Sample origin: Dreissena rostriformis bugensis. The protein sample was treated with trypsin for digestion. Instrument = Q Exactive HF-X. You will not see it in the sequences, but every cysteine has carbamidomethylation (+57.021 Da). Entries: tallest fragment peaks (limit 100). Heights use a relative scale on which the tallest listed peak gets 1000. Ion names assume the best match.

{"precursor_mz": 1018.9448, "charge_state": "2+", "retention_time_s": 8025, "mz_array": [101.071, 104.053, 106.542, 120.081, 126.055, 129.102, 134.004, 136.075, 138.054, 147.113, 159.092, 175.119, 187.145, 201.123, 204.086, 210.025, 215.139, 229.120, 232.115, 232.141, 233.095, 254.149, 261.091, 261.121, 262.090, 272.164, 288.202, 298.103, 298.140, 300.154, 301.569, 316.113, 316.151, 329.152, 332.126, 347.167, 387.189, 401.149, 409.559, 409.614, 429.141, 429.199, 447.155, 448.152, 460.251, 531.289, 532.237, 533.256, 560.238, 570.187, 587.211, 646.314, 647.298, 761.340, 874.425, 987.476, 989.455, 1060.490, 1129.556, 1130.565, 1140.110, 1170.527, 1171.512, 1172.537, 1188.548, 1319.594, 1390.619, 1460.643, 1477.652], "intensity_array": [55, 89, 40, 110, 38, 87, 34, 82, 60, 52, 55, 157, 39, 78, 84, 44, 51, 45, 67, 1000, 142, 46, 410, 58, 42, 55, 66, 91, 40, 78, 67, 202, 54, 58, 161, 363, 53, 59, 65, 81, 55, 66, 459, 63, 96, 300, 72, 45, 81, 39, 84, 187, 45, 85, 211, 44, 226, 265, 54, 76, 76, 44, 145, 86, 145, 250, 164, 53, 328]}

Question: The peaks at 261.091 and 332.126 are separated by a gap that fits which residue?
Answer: Here the gap is 71.035, a match for alanine (A) with its residue mass of 71.037.

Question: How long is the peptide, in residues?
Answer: Residue count: 19.

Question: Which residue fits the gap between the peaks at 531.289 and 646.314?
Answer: For a gap of 115.025, the match is aspartate (D), with residue mass 115.027.

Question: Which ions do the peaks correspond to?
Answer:
y1 +R: 175.119
y2 +G: 232.141
y3 +N[+0.9840]: 347.167
y4 +L: 460.251
y5 +A: 531.289
y6 +D: 646.314
y7 +D: 761.340
y8 +L: 874.425
y9 +D: 989.455
y10 +A: 1060.490
y11 +Q: 1188.548
y14 +AAM[+15.9949]: 1477.652
b2 +ME: 261.091
b3 +A: 332.126
b4 +D: 447.155
b5 +I: 560.238
y11-H2O: 1170.527
y11-NH3: 1171.512
y14-NH3: 1460.643
b4-H2O: 429.141
a2: 233.095
int(DI-CO): 201.123
int(DI): 229.120
int(EAD-H2O): 298.103
int(ADI): 300.154
int(EAD): 316.113
int(EADI): 429.199
immonium Q: 101.071
immonium M: 104.053

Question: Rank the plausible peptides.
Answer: MEADIAAM[+15.9949]QADLDDALN[+0.9840]GR
Estimated confidence: 99%

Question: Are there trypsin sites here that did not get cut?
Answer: Missed sites: 0.